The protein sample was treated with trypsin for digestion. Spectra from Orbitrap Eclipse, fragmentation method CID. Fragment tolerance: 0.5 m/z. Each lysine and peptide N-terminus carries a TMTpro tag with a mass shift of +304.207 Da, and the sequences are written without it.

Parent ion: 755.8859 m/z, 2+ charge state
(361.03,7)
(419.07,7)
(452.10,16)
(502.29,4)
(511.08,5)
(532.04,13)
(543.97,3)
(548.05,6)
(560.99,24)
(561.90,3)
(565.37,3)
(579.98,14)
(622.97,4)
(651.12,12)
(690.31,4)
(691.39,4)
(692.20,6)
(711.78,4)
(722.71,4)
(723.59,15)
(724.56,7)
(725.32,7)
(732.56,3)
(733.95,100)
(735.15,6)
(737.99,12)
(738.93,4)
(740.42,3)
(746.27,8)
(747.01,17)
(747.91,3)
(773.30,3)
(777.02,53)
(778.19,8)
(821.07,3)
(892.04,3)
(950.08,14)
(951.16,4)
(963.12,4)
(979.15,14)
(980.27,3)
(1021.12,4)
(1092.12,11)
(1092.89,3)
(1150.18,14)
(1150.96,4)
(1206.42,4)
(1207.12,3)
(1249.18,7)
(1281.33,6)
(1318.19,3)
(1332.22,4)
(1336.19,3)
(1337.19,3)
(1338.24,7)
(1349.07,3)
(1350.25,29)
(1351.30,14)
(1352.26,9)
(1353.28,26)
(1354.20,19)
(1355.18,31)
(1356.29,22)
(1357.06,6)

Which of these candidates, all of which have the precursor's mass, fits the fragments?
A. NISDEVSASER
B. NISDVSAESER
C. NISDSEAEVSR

The answer is C.

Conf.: 99%
Fragment matches: 361.03 y3 | 419.07 b1 | 532.04 b2 | 543.97 y5-17 | 560.99 y5 | 561.90 y5 iso1 | 733.95 b4 | 777.02 y7 | 778.19 y7 iso1 | 821.07 b5 | 892.04 y8 | 950.08 b6 | 951.16 b6 iso1 | 979.15 y9 | 980.27 y9 iso1 | 1021.12 b7 | 1092.12 y10 | 1150.18 b8 | 1249.18 b9 | 1336.19 b10